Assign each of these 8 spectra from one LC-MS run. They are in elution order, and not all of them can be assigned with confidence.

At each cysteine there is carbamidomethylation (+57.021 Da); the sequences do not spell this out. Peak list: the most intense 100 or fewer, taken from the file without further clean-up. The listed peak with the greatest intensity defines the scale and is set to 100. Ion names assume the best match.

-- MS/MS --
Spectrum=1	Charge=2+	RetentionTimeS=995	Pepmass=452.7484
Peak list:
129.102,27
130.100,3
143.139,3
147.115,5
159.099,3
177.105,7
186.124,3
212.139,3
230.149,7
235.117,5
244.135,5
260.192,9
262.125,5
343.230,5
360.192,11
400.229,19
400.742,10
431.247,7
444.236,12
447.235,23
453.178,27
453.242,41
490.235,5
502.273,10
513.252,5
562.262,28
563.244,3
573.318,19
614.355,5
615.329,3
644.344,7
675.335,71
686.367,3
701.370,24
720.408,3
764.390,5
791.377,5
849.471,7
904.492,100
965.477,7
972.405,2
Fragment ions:
m/z 904.492: precursor
m/z 675.335: y5
m/z 562.262: y4
m/z 129.102: y1-H2O
m/z 447.235: y3
m/z 444.236: precursor-NH3^2
m/z 644.344: b5
m/z 230.149: b2
m/z 147.115: y1
m/z 244.135: y2-NH3
m/z 343.230: b3
m/z 212.139: b2-H2O
Matches:
1. TKIDWNK (90%)

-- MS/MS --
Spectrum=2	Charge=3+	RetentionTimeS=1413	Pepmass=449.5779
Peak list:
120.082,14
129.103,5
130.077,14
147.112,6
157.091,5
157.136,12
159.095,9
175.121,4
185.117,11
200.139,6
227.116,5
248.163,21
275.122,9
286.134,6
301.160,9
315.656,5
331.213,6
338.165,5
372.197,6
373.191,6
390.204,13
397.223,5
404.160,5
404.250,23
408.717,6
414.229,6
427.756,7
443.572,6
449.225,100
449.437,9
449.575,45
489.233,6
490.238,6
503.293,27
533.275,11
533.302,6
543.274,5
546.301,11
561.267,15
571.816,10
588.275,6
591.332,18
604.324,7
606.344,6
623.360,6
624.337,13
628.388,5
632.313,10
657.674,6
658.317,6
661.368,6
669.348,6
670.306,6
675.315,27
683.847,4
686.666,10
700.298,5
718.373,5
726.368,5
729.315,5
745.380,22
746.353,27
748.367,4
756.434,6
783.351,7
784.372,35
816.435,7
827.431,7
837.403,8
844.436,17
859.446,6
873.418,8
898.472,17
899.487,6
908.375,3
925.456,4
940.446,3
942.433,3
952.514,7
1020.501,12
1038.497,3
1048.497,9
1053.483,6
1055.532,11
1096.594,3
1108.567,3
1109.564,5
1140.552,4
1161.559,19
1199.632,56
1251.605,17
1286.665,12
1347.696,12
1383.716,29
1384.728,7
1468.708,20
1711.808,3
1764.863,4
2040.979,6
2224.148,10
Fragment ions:
m/z 1199.632: y11
m/z 449.575: precursor^3
m/z 503.293: y4
m/z 745.380: b7
m/z 591.332: y11-H2O^2
m/z 844.436: b8
m/z 120.082: imm F
m/z 390.204: y3
m/z 571.816: y10^2
m/z 301.160: int. GSR
m/z 827.431: b8-NH3
m/z 816.435: a8
m/z 373.191: b7^2
m/z 372.197: y3-H2O
m/z 899.487: y8
m/z 443.572: precursor-H2O^3
m/z 543.274: b10^2
m/z 175.121: y1
Matches:
1. FGSRPEAVIQSR (80%)

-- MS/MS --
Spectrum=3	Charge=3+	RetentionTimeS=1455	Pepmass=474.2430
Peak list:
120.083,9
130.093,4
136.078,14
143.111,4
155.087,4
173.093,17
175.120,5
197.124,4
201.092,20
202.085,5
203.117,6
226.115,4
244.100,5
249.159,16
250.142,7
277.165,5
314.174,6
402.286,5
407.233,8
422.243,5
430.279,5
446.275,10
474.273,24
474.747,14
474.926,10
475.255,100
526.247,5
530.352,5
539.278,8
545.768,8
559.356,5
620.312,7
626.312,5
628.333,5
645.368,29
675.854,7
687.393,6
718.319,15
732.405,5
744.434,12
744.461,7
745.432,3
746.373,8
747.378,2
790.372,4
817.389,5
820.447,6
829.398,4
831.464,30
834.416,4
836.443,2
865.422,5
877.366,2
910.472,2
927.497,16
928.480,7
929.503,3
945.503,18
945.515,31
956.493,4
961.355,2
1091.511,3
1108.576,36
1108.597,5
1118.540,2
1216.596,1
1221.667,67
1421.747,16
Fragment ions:
m/z 1221.667: y10
m/z 945.515: y8
m/z 831.464: y7
m/z 120.083: imm F
m/z 746.373: b7
m/z 545.768: b10^2
m/z 928.480: y8-NH3
m/z 175.120: y1
m/z 747.378: b7+i
Matches:
1. QAFENGVRMGRR (65%)

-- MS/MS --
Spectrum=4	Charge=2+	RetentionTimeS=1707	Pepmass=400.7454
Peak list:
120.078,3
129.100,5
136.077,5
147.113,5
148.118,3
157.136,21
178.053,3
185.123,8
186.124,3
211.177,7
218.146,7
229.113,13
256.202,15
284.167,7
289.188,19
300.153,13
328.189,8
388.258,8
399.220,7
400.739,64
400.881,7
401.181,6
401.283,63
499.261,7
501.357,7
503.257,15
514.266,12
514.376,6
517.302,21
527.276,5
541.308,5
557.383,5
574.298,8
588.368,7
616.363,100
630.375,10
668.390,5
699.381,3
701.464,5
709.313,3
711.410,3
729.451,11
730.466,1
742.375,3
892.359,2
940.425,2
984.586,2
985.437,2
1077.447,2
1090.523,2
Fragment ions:
m/z 616.363: y6
m/z 157.136: a2
m/z 289.188: y3
m/z 300.153: b3
m/z 729.451: y7
m/z 185.123: b2
m/z 328.189: int. DLV
m/z 388.258: y4
m/z 218.146: y2
m/z 399.220: int. DLVA
m/z 501.357: y5
m/z 129.100: y1-H2O
m/z 147.113: y1
m/z 186.124: y4-NH3^2
m/z 730.466: y7+i
Matches:
1. ALDLVAAK (98%)

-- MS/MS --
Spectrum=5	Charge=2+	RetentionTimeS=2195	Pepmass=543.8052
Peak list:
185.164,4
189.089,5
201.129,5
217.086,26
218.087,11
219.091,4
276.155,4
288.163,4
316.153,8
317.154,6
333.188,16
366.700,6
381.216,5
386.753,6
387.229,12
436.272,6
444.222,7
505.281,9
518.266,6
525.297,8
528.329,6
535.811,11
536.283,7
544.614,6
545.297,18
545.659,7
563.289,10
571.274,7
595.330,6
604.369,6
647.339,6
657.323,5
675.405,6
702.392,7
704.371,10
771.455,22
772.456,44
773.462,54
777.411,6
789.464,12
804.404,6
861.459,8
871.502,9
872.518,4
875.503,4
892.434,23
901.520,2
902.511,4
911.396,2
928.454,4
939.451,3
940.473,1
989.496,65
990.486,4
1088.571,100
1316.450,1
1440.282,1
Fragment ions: no assignments
Matches: unknown

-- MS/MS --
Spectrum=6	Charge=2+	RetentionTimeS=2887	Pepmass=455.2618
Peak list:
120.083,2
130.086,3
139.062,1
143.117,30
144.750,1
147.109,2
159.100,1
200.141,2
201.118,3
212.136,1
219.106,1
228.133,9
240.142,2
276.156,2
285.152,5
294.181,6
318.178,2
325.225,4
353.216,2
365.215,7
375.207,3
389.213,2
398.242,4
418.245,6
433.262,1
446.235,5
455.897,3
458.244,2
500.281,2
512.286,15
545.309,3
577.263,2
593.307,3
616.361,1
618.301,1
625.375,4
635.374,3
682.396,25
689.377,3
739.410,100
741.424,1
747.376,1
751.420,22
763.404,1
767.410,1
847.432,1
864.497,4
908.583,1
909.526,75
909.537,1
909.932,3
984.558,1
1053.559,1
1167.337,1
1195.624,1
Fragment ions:
m/z 909.526: precursor
m/z 682.396: y5
m/z 228.133: b2
m/z 294.181: y2
m/z 398.242: y6^2
m/z 375.207: b3
m/z 130.086: y1-NH3
m/z 147.109: y1
m/z 200.141: a2
m/z 120.083: imm F
m/z 616.361: b5
m/z 763.404: b6
Matches:
1. NIFLQFK (40%)
2. INFKM[+15.9949]LK (25%)
3. NLKPYFK (20%)

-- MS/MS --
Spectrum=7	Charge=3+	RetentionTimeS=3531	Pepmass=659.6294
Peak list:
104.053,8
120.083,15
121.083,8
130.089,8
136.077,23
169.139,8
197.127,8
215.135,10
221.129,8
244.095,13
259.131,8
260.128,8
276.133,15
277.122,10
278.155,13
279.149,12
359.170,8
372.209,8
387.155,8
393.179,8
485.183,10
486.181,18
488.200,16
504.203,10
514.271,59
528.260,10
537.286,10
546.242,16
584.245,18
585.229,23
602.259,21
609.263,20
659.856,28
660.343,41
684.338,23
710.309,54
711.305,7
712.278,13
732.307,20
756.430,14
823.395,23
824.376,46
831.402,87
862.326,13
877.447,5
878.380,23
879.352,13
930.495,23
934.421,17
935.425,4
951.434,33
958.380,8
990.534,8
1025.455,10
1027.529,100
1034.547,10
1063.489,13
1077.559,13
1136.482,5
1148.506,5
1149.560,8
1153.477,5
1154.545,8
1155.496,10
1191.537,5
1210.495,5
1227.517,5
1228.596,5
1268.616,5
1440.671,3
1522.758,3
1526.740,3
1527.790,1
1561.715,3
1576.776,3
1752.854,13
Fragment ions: no assignments
Matches: no reliable match
Seems to contain ions of: ENMQVFEFQLTSEDMK, charge 3, m/z 659.30; its peaks: b2 244.095, y2 278.155, y3 393.179, b5 602.259, y5 609.263, y6 710.309, y7 823.395, b7 878.380, y8 951.434

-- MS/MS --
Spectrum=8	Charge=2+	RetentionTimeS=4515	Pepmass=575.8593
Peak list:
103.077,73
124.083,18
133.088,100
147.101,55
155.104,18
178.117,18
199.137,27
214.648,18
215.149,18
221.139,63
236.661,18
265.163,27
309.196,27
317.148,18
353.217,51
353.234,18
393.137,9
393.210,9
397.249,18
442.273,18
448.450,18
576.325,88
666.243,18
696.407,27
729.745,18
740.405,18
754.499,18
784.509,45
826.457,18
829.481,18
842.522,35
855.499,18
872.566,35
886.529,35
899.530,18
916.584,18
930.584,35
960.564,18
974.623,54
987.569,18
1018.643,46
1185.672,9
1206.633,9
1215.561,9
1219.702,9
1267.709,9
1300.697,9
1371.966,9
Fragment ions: no assignments
Matches: unassigned

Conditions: The proteins underwent trypsin digestion.